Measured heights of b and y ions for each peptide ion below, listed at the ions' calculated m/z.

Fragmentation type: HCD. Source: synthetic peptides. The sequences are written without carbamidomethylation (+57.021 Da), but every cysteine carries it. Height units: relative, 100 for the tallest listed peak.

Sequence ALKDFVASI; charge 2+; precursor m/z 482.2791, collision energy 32
132.102 | 73 y1,
185.128 | 8 b2,
219.134 | 100 y2,
290.171 | 5 y3,
313.223 | 4 b3,
337.697 | 1 b6(2+),
389.239 | 1 y4,
416.732 | 1 b8(2+),
428.250 | 19 b4,
536.308 | 1 y5,
575.319 | 24 b5,
674.387 | 30 b6,
745.424 | 19 b7,
779.430 | 11 y7,
832.456 | 7 b8,
892.514 | 1 y8

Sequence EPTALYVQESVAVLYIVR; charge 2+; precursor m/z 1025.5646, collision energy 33
175.119 | 14 y1,
227.103 | 6 b2,
274.187 | 7 y2,
328.150 | 5 b3,
387.271 | 10 y3,
399.187 | 21 b4,
512.271 | 25 b5,
550.335 | 16 y4,
663.419 | 19 y5,
675.335 | 19 b6,
762.487 | 11 y6,
774.403 | 8 b7,
833.524 | 32 y7,
902.462 | 3 b8,
932.593 | 16 y8,
1019.625 | 45 y9,
1031.504 | 1 b9,
1148.667 | 41 y10,
1276.726 | 100 y11,
1375.794 | 75 y12,
1538.858 | 55 y13,
1651.942 | 13 y14,
1722.979 | 3 y15,
1824.027 | 3 y16

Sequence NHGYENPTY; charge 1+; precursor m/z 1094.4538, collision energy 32
252.109 | 100 b2,
309.131 | 69 b3,
380.182 | 27 y3,
472.194 | 27 b4,
601.237 | 56 b5,
715.279 | 54 b6,
980.411 | 13 y8

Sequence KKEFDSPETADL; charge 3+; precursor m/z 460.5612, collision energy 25
129.102 | 3 b2(2+),
132.102 | 37 y1,
247.129 | 26 y2,
257.197 | 1 b2,
318.166 | 1 y3,
324.671 | 1 b5(2+),
386.240 | 1 b3,
416.714 | 1 b7(2+),
481.235 | 10 b8(2+),
531.759 | 21 b9(2+),
533.308 | 1 b4,
567.277 | 26 b10(2+),
624.791 | 100 b11(2+),
648.335 | 4 b5,
735.367 | 4 b6,
832.420 | 1 b7,
961.463 | 4 b8

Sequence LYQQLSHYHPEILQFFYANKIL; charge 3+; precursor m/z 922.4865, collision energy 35
245.186 | 16 y2,
277.155 | 37 b2,
373.281 | 12 y3,
405.213 | 34 b3,
533.272 | 19 b4,
585.788 | 17 b9(2+),
634.315 | 7 b10(2+),
646.356 | 14 b5,
698.836 | 100 b11(2+),
755.378 | 65 b12(2+),
811.920 | 58 b13(2+),
870.447 | 22 b7,
875.949 | 73 b14(2+),
949.483 | 39 b15(2+),
1033.510 | 32 b8,
1170.569 | 58 b9,
1396.664 | 7 b11,
1509.749 | 10 b12

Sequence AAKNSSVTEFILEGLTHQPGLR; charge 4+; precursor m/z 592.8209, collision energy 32
143.081 | 4 b2,
175.119 | 9 y1,
354.201 | 8 y6(2+),
380.203 | 5 b8(2+),
404.725 | 9 y7(2+),
442.277 | 52 y4,
444.725 | 11 b9(2+),
472.251 | 3 b5,
489.778 | 41 y9(2+),
518.259 | 6 b10(2+),
554.299 | 51 y10(2+),
559.283 | 14 b6,
570.336 | 21 y5,
610.841 | 100 y11(2+),
658.352 | 19 b7,
667.383 | 43 y12(2+),
707.395 | 22 y6,
740.917 | 38 y13(2+),
759.400 | 7 b8,
805.438 | 6 y14(2+),
808.442 | 23 y7,
855.962 | 10 y15(2+),
888.442 | 20 b9,
921.526 | 4 y8,
978.548 | 19 y9,
1035.510 | 10 b10,
1107.591 | 11 y10,
1148.595 | 3 b11,
1220.675 | 7 y11

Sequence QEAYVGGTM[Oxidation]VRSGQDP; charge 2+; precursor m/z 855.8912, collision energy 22
231.098 | 14 y2,
258.108 | 25 b2,
329.146 | 23 b3,
492.209 | 27 b4,
503.210 | 8 y5,
591.277 | 31 b5,
659.311 | 21 y6,
727.341 | 11 y14(2+),
740.846 | 10 b14(2+),
758.379 | 9 y7,
798.360 | 76 b15(2+),
1063.484 | 25 y10,
1120.505 | 100 y11,
1219.574 | 31 y12,
1382.637 | 15 y13